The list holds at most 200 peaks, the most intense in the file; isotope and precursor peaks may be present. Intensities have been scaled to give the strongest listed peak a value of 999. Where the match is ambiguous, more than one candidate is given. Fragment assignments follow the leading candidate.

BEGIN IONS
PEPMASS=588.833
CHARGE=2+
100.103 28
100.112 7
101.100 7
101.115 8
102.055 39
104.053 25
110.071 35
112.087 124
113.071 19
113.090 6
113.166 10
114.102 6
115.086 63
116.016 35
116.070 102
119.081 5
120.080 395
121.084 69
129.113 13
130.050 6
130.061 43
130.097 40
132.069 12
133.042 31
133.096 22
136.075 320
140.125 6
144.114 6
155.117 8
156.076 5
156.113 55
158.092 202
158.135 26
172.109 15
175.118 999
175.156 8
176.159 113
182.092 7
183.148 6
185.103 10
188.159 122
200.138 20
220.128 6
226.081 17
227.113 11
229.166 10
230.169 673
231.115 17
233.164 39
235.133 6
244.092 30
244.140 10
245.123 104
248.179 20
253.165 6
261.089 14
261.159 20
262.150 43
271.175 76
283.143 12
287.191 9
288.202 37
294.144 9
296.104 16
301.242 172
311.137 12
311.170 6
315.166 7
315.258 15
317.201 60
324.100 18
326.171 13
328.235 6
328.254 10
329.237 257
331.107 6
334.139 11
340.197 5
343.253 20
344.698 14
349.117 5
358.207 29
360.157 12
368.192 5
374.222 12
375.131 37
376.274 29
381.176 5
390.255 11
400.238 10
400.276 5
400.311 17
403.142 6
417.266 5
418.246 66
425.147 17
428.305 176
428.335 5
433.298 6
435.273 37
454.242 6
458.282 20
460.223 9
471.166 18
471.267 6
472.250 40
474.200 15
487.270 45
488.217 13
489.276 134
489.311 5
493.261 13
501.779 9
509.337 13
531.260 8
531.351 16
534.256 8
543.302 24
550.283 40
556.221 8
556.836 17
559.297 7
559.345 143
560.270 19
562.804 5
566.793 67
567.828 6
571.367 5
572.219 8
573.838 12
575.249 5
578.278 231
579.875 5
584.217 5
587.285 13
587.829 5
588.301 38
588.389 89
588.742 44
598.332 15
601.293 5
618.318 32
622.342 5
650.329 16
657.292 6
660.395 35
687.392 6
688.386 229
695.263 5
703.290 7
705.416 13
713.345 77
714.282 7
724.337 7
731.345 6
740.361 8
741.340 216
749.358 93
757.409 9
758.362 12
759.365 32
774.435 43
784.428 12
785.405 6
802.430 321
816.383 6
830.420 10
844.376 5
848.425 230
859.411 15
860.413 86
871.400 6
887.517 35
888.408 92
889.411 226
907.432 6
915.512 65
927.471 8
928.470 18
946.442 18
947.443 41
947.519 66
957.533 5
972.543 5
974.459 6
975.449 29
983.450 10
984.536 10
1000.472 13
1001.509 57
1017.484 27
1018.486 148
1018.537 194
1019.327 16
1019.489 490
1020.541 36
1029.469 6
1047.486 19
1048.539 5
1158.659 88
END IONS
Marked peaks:
m/z 102.055: imm. E
m/z 104.053: imm. M
m/z 112.087: imm. R-NH3
m/z 113.090: imm. R-NH3 iso1
m/z 129.113: imm. R
m/z 158.092: y1-NH3+
m/z 175.118: y1+
m/z 230.169: whole tag
m/z 244.140: y2-H2O+
m/z 245.123: y2-NH3+
m/z 262.150: y2+
m/z 301.242: a1+
m/z 315.166: NLS internal
m/z 329.237: b1+
m/z 358.207: y3-NH3+
m/z 360.157: VME internal
m/z 375.131: MEN internal
m/z 400.311: a2+
m/z 428.305: b2+
m/z 471.267: y4-H2O+
m/z 472.250: y4-NH3+
m/z 474.200: VMEN internal
m/z 488.217: MENL internal
m/z 489.276: y4+
m/z 531.351: a3+
m/z 559.345: b3+
m/z 601.293: y5-NH3+
m/z 618.318: y5+
m/z 660.395: a4+
m/z 688.386: b4+
m/z 731.345: y6-H2O+
m/z 749.358: y6+
m/z 774.435: a5+
m/z 785.405: b5-NH3+
m/z 802.430: b5+
m/z 830.420: y7-H2O+
m/z 848.425: y7+
m/z 887.517: a6+
m/z 915.512: b6+
m/z 984.536: b7-H2O+
Putative peptide: (tmt)-VVMENLSR (near certain, 99%)
Modifications: a TMT 6/10/11-plex tag on the N-terminus; Monoisotopic mass: 1175.6535 Da; Share of listed intensity explained: 45%; Backbone bonds with an ion: 7 of 7; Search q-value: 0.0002; Protein's organism: Nematostella vectensis; Neutral mass: 1175.651 Da; Order taken from the database: none

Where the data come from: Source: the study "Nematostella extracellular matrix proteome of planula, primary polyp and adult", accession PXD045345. The sample under study is from Nematostella vectensis. Experimental condition: material: decellularized mesoglea (extracellular matrix). Cleavage enzyme: trypsin. For these measurements the instrument was Q Exactive.